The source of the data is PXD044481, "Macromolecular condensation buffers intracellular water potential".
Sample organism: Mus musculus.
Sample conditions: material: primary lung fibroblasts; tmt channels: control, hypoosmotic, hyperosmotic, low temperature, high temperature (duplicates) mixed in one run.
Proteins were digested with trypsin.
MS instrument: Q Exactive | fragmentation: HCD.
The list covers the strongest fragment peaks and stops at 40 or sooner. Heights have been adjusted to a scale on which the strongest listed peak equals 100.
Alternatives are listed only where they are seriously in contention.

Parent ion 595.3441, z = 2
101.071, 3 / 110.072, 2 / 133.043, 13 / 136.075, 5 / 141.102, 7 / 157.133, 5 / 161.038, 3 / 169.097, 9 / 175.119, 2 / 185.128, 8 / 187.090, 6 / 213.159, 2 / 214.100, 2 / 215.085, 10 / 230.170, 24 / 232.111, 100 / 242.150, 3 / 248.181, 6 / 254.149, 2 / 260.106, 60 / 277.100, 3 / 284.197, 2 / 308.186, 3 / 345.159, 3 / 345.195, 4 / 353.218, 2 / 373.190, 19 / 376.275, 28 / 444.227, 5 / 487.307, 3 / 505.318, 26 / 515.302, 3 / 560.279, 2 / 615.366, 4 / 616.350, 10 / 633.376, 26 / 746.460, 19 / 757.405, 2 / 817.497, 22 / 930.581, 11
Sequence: C[Carbamidomethyl]VIALQEK[TMT6plex]
Estimated confidence: 0.99
Runners-up: nothing close
Modified residues: carbamidomethylation on C1 and a TMT 6/10/11-plex tag on K8
Chemical formula: C49[13C]4H93N12[15N]O15S
Calculated mass: 1188.6739 Da
Precursor error: -0.2 ppm
Matched intensity: 85%
Bonds covered: 6 of 7
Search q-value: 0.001
Measured neutral mass: 1188.674 Da
Order taken from the database: C1-V2
Fragment assignments: 376.275 [y1], 505.318 [y2], 633.376 [y3], 746.460 [y4], 817.497 [y5], 930.581 [y6], 260.106 [b2], 373.190 [b3], 444.227 [b4], 487.307 [y2-H2O], 615.366 [y3-H2O], 616.350 [y3-NH3], 133.043 [a1], 232.111 [a2], 345.195 [a3], 157.133 [internal-IA-CO], 185.128 [internal-IA], 213.159 [internal-VI], 242.150 [internal-LQ], 284.197 [internal-VIA], 101.071 [Q immonium], 230.170 [intact tag]